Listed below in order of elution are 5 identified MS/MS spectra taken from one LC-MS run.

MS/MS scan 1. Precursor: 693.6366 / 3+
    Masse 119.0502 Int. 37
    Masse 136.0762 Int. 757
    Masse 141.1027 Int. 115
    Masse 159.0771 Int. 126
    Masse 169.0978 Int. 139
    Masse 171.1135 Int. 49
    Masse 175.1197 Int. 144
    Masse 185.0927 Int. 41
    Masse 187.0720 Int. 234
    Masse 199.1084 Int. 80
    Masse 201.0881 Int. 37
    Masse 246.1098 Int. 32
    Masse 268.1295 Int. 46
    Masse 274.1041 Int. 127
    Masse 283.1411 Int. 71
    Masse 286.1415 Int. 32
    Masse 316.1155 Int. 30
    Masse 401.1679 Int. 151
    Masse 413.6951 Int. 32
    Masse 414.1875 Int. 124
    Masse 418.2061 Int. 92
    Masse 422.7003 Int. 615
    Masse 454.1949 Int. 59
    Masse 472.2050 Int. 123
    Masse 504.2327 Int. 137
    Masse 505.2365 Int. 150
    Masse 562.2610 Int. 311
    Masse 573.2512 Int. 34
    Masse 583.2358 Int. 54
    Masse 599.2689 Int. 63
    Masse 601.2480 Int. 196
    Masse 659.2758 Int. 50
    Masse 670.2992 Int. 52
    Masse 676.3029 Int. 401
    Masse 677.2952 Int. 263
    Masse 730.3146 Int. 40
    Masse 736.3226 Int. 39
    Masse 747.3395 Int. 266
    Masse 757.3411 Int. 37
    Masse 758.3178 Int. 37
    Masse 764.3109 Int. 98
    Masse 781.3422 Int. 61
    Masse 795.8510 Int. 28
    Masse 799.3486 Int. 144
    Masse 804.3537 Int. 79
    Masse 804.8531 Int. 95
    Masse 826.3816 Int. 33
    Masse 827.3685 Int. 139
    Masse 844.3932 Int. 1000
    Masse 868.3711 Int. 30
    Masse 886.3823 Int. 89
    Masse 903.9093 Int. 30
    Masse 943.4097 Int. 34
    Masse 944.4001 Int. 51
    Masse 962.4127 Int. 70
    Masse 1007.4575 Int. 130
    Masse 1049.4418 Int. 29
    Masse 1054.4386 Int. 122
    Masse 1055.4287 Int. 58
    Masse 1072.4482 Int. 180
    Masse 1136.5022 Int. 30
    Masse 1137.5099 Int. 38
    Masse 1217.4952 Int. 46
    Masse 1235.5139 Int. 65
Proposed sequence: DASPTPSTDAEYPANGSGADR
Confidence in the match: 99%
Peaks accounted for: 136.08 [imm. Y]; 141.10 [int. PA-28]; 159.08 [a2]; 169.10 [int. PA]; 171.11 [int. PT-28]; 175.12 [y1]; 185.09 [int. SP]; 187.07 [b2]; 199.11 [int. PT]; 201.09 [int. AE]; 246.11 [a3]; 268.13 [int. SPT-18]; 274.10 [b3]; 283.14 [int. PAN]; 286.14 [int. SPT]; 316.12 [int. DAE]; 401.17 [int. PSTD]; 413.70 [y9-18^2]; 414.19 [y9-17^2]; 418.21 [y4]; 422.70 [y9^2]; 454.19 [b5-18]; 472.21 [b5]; 504.23 [y10^2]; 505.24 [y5]; 562.26 [y6]; 599.27 [int. PTPSTD]; 601.25 [int. PSTDAE]; 659.28 [y7-17]; 676.30 [y7]; 730.31 [y8-17]; 747.34 [y8]; 757.34 [b8]; 804.35 [y16^2]; 804.85 [y16^2 iso1]; 826.38 [y9-18]; 827.37 [y9-17]; 844.39 [y9]; 943.41 [b10]; 1007.46 [y10]; 1054.44 [b11-18]; 1072.45 [b11]; 1136.50 [y11]; 1137.51 [y11 iso1]; 1217.50 [b12-18]; 1235.51 [b12]

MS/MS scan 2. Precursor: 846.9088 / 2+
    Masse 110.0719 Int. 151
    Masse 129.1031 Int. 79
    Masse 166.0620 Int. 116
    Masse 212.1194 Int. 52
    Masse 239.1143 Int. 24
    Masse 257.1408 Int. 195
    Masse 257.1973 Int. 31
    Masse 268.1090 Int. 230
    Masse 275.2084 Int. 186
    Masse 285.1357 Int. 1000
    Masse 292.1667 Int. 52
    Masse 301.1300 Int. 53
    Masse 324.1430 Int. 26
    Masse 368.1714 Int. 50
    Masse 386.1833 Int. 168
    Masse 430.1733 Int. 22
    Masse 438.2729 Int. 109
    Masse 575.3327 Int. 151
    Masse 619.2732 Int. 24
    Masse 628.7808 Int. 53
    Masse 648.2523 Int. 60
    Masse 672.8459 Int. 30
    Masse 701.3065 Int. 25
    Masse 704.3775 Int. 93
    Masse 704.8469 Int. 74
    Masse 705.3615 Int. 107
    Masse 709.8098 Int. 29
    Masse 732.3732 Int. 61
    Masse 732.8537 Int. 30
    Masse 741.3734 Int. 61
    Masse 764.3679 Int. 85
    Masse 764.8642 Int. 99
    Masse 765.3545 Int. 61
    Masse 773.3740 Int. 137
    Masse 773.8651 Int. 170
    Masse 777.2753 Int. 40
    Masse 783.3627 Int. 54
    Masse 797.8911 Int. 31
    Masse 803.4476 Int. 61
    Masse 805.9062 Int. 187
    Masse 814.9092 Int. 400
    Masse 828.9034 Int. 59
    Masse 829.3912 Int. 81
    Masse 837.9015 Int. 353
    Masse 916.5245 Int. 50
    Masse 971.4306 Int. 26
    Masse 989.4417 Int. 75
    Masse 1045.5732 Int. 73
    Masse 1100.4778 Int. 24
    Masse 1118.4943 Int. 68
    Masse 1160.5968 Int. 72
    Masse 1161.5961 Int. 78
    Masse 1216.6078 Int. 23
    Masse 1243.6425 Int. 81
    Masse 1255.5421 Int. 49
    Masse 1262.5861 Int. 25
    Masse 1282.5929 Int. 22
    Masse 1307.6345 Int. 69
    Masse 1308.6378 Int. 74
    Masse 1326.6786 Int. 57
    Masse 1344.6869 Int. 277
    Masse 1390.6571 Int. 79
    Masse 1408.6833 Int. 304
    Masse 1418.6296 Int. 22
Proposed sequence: FHTM(ox)DELVEHYKK
Confidence in the match: 99%
Peaks accounted for: 110.07 [imm. H]; 129.10 [y1-18]; 239.11 [int. HT]; 257.14 [a2]; 257.20 [y2-18]; 275.21 [y2]; 285.14 [b2]; 292.17 [int. YK]; 301.13 [int. HY]; 368.17 [b3-18]; 386.18 [b3]; 430.17 [int. EHY]; 438.27 [y3]; 575.33 [y4]; 619.27 [b10-18^2]; 648.25 [b5]; 672.85 [y11-64^2]; 704.38 [y5]; 704.85 [y11^2]; 709.81 [b11^2]; 741.37 [y12-64^2]; 764.37 [y12-18^2]; 764.86 [y12-17^2]; 773.37 [y12^2]; 773.87 [b12^2]; 803.45 [y6]; 814.91 [precursor-64^2]; 837.90 [precursor-18^2]; 916.52 [y7]; 971.43 [b8-18]; 989.44 [b8]; 1045.57 [y8]; 1100.48 [b9-18]; 1118.49 [b9]; 1160.60 [y9]; 1161.60 [y9 iso1]; 1243.64 [y10-64]; 1255.54 [b10]; 1307.63 [y10]; 1308.64 [y10 iso1]; 1344.69 [y11-64]; 1390.66 [y11-18]; 1408.68 [y11]

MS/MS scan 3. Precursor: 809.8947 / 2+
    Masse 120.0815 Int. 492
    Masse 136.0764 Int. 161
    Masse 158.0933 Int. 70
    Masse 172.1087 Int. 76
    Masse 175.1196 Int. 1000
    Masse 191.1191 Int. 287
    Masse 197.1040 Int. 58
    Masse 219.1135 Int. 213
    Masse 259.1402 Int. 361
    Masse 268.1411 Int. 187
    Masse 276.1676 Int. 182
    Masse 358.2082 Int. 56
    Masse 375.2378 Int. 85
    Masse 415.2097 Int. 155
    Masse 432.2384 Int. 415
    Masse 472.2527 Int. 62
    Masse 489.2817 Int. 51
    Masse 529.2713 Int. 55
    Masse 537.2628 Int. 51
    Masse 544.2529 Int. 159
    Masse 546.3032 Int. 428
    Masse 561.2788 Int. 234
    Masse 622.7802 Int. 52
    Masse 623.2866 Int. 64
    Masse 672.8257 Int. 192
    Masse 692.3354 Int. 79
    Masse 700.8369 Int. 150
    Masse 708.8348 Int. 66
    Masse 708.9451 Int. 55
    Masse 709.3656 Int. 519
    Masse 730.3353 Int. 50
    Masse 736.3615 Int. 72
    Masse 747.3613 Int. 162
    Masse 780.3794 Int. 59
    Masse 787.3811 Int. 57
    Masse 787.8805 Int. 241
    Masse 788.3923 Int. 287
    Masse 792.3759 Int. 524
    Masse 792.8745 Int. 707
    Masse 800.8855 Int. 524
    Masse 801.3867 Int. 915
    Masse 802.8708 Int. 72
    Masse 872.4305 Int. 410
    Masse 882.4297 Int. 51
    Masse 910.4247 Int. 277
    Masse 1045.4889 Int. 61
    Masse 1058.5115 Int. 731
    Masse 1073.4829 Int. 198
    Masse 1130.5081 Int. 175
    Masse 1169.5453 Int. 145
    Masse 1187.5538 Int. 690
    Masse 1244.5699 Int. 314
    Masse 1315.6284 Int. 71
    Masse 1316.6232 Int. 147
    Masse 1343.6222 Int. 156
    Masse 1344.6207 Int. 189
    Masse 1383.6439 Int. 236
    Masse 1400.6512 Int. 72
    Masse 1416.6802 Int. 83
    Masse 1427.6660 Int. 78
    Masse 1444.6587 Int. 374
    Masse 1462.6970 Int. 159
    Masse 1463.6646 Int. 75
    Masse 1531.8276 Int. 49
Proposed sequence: FAGREWYYGNVTR
Confidence in the match: 99%
Peaks accounted for: 120.08 [imm. F]; 136.08 [imm. Y]; 158.09 [y1-17]; 175.12 [y1]; 191.12 [a2]; 219.11 [b2]; 259.14 [y2-17]; 276.17 [y2]; 358.21 [y3-17]; 375.24 [y3]; 415.21 [b4-17]; 432.24 [b4]; 472.25 [y4-17]; 489.28 [y4]; 529.27 [y5-17]; 544.25 [b5-17]; 546.30 [y5]; 561.28 [b5]; 622.78 [b10^2]; 623.29 [b10^2 iso1]; 692.34 [y6-17]; 700.84 [y11^2]; 709.37 [y6]; 730.34 [b6-17]; 736.36 [y12^2]; 747.36 [b6]; 800.89 [precursor-18^2]; 801.39 [precursor-17^2]; 872.43 [y7]; 882.43 [a7]; 910.42 [b7]; 1045.49 [a8]; 1058.51 [y8]; 1073.48 [b8]; 1130.51 [b9]; 1169.55 [y9-18]; 1187.55 [y9]; 1315.63 [a11]; 1343.62 [b11]; 1344.62 [b11 iso1]; 1383.64 [y11-17]; 1416.68 [a12]; 1444.66 [b12]

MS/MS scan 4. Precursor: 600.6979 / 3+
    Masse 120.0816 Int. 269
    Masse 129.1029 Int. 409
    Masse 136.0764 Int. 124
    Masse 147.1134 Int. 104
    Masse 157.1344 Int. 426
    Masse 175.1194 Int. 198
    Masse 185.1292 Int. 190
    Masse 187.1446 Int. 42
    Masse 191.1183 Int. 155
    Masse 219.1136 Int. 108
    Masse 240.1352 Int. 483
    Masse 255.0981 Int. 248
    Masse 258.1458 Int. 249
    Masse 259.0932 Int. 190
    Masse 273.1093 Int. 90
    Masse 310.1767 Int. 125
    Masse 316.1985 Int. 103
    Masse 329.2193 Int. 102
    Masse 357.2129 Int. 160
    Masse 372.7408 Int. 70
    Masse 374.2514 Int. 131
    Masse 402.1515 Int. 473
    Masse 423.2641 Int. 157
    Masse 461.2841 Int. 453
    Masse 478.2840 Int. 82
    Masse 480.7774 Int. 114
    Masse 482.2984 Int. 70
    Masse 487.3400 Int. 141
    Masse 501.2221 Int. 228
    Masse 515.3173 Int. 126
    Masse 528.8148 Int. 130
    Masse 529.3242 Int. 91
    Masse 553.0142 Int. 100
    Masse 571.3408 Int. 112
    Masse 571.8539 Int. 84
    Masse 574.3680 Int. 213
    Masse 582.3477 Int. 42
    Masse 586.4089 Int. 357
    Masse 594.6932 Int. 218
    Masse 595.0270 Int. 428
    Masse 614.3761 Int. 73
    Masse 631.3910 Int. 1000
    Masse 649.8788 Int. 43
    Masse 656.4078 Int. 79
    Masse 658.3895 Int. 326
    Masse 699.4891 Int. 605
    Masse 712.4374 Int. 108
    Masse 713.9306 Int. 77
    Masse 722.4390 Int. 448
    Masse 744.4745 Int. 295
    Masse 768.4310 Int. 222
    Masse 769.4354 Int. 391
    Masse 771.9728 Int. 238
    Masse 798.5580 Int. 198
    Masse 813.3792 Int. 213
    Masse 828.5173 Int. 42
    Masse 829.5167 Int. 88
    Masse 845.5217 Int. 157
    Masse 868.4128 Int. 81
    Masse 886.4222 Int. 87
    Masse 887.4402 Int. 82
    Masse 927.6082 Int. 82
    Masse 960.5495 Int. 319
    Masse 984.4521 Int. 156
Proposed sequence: GSLVKNLKDTLGLGKTR
Confidence in the match: 99%
Peaks accounted for: 175.12 [y1]; 240.14 [b3-18]; 258.15 [b3]; 316.20 [y6^2]; 329.22 [a4]; 357.21 [b4]; 372.74 [y7^2]; 423.26 [y8^2]; 461.28 [y4]; 478.28 [b9^2]; 480.78 [y9^2]; 574.37 [y5]; 594.69 [precursor-18^3]; 595.03 [precursor-17^3]; 631.39 [y6]; 649.88 [y12-17^2]; 658.39 [y12^2]; 712.44 [b7]; 713.93 [y13-17^2]; 722.44 [y13^2]; 744.47 [y7]; 771.97 [y14^2]; 828.52 [y15^2]; 845.52 [y8]; 960.55 [y9]

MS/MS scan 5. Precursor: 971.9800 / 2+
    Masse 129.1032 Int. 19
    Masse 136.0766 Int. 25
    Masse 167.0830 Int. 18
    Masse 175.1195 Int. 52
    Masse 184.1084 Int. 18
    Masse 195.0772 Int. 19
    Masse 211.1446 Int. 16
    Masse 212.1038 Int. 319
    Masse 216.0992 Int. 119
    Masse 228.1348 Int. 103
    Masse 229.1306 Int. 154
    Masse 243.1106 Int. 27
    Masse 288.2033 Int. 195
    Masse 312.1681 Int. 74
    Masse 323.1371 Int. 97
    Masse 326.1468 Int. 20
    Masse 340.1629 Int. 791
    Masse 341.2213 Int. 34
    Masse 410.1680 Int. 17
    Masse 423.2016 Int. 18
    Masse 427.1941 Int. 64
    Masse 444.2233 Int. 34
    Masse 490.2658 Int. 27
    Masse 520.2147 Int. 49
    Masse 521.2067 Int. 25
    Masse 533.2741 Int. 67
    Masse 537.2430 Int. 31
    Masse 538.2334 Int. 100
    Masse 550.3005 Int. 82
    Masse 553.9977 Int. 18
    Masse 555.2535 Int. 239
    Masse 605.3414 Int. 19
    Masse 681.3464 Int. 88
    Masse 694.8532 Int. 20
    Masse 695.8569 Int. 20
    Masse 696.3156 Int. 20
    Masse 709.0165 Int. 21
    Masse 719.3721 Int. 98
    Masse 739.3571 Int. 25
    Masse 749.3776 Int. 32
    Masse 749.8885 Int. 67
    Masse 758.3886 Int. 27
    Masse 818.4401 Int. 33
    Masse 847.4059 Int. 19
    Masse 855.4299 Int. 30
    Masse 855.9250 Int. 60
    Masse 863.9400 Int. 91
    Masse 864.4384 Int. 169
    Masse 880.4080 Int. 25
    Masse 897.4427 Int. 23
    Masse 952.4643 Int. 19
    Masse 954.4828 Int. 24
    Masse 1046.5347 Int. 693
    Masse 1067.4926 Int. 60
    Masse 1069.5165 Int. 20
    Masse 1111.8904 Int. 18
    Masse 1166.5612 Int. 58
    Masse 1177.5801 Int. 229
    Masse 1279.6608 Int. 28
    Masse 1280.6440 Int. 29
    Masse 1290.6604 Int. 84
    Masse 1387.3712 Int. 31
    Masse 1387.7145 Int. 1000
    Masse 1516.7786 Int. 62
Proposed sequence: TNPNQPIMPMVTQSDLR at M+1
Confidence in the match: 90%
Peaks accounted for: 175.12 [y1]; 184.11 [int. NP-28]; 211.14 [int. PI]; 212.10 [int. NP]; 216.10 [b2]; 243.11 [int. NQ]; 288.20 [y2]; 326.15 [int. NPN]; 340.16 [int. PNQ]; 410.17 [b4-17]; 427.19 [b4]; 490.27 [y4]; 537.24 [b5-18]; 538.23 [b5-17]; 550.30 [int. PNQPI]; 555.25 [b5]; 681.35 [int. PNQPIM]; 719.37 [y6]; 749.38 [y13-18^2]; 758.39 [y13^2]; 818.44 [y7]; 855.43 [y15-17^2]; 855.93 [y15-17^2 iso1]; 863.94 [y15^2]; 864.44 [y15^2 iso1]; 1046.53 [y9]; 1177.58 [y10]; 1290.66 [y11]; 1387.71 [y12]

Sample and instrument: The sample originates from Homo sapiens. Proteolysis was carried out with trypsin. Fragmentation mode: HCD.